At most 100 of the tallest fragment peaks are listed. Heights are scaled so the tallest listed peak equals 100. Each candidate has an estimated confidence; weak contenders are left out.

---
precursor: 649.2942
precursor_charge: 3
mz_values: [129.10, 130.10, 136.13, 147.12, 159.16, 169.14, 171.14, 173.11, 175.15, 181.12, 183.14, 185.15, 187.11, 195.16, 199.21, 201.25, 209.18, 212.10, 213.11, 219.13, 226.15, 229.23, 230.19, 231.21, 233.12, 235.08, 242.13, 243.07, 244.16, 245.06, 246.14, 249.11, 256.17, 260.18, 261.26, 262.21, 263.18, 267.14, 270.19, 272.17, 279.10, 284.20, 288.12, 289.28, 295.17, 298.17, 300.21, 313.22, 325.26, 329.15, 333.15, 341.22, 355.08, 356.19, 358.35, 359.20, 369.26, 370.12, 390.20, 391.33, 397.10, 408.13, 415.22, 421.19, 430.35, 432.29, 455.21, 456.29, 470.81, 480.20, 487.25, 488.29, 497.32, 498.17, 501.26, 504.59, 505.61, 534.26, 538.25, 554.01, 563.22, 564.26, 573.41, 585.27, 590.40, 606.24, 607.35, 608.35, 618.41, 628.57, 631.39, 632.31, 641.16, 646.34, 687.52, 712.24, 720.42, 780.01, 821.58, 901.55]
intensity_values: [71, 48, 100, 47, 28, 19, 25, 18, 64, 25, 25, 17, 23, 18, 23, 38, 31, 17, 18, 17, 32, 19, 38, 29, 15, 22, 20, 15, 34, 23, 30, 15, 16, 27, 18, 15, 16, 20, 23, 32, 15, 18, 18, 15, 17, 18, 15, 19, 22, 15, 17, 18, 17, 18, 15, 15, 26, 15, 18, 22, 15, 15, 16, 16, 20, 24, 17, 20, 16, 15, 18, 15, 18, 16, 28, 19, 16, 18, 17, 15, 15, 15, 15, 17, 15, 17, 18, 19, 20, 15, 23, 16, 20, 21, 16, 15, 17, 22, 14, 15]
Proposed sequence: YPREGTHS[Phospho]FS[Phospho]HVKLK - 65%; else YPREGT[Phospho]HS[Phospho]FSHVKLK - 15%; else anything else - 20%
Marked peaks for the leading candidate:
m/z 129.10: y1-18
m/z 136.13: imm(Y)
m/z 147.12: y1
m/z 209.18: b3^2
m/z 233.12: a2
m/z 244.16: y4^2
m/z 260.18: y2
m/z 780.01: b12^2

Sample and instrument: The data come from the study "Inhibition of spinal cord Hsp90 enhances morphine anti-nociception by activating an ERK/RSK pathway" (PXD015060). Taxonomy: Mus musculus. Recorded for this sample: material: spinal cord lysate; extract: SDS-PAGE gel slice, in-gel trypsin digest. Acquisition was done on Orbitrap Fusion Lumos. Fragments were measured at unit resolution, so match them within 0.5 m/z.